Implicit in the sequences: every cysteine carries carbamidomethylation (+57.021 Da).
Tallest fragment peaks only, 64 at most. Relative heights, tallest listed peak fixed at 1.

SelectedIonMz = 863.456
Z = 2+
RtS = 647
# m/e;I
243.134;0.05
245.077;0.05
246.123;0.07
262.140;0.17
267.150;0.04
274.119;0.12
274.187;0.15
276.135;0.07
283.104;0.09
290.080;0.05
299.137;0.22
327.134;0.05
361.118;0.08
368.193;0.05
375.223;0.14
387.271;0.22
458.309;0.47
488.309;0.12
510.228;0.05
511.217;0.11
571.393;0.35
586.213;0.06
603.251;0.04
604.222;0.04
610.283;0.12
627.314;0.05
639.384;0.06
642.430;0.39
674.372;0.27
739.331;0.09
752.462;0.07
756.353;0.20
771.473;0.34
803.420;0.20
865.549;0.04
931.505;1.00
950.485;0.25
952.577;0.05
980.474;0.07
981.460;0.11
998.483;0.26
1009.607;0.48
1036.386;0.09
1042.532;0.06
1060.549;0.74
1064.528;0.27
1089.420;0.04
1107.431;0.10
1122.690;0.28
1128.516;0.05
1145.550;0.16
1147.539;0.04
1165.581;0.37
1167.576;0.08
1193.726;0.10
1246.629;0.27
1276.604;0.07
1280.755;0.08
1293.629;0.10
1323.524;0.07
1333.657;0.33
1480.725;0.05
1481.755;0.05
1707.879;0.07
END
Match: DESNSAIGSLLHELLK, 90%
Elemental formula: C74H124N20O27
Backbone bonds with an ion: 9 of 15
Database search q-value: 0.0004
Species: Helicobacter pylori
Labelled peaks: b2 (245.077), b6-H2O (586.213), b6 (604.222), y5 (639.384), y6 (752.462), y7 (865.549), y8 (952.577), y9 (1009.607), y10 (1122.690), y11 (1193.726), y12 (1280.755)
Apparently also in the isolation window: YYSESYNEAFSWECEALALVR, 3+, precursor 863.05. Ions: y2 (274.187), b2 (327.134), y3 (387.271), y4 (458.309), y5 (571.393), y6 (642.430), y7 (771.473), y8 (931.505), b8 (1036.386), y9 (1060.549), b9 (1107.431), y10 (1246.629), y11 (1333.657), y12 (1480.725)

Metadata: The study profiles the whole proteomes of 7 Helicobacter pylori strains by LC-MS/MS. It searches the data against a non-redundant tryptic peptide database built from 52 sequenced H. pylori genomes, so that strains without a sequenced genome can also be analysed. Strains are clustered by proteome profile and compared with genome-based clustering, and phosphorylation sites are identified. Recorded for this sample: organism: Helicobacter pylori. The protease used was trypsin.